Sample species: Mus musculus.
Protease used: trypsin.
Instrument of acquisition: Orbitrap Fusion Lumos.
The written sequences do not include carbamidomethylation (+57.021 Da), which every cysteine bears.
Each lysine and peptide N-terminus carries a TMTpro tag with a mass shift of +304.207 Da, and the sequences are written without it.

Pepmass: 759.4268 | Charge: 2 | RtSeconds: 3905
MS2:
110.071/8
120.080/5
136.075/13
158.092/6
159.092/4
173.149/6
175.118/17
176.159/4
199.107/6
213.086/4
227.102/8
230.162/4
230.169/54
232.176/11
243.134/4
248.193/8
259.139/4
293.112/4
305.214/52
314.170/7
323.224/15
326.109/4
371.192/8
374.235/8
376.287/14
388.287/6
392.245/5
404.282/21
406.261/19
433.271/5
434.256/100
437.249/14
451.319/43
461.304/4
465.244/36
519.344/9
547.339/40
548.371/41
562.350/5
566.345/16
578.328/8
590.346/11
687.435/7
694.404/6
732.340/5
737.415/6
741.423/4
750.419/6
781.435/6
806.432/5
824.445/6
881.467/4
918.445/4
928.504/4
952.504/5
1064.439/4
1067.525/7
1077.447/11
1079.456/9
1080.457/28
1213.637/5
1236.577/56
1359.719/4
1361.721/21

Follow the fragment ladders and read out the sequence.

Precursor: m/z 759.4268; charge: 2+; neutral mass: 1516.839 Da.

The y ions, taken from the C-terminus, build up from water plus a proton (19.018):
y1 451.319: +432.301 = K(+304.21)
y2 566.345: +115.026 = maybe D
y? 694.404: +128.059 = a gap consistent with Q, or A + G
y? 781.435: +87.031 = S
y? 928.504: +147.069 = F
The gap from the last y ion to the whole peptide (MH+) is 589.34, which corresponds to a gap consistent with E + R, or V + W, after taking off the terminal +304.21

b ladder as read from the N-terminus, with a proton (1.007) as the base:
b1 404.282: +403.275 = V with the terminal +304.21
b2 461.304: +57.022 = G
b3 590.346: +129.042 = E
b4 737.415: +147.069 = F
b5 824.445: +87.030 = S
b6 881.467: +57.022 = G
b7 952.504: +71.037 = A
b8 1067.525: +115.021 = maybe D
Between the last b ion and the whole peptide (MH+ - H2O): 432.31 = K(+304.21)

These steps get as far as VGEFSGA[115.021 Da]K, leaving the gaps open.

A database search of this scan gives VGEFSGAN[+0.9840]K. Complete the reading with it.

115.021: N[+0.9840], 115.027 by calculation
Total: 1516.838 Da calculated, 1516.839 Da from the precursor.

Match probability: 99%
Ion assignments: 120.080 -> F immonium, 305.214 -> whole tag, 376.287 -> a1, 404.282 -> b1, 451.319 -> y1, 461.304 -> b2, 562.350 -> a3, 566.345 -> y2, 590.346 -> b3, 694.404 -> y4, 737.415 -> b4, 750.419 -> prec-18(2+), 781.435 -> y5, 806.432 -> b5-18, 824.445 -> b5, 881.467 -> b6, 928.504 -> y6, 952.504 -> b7, 1067.525 -> b8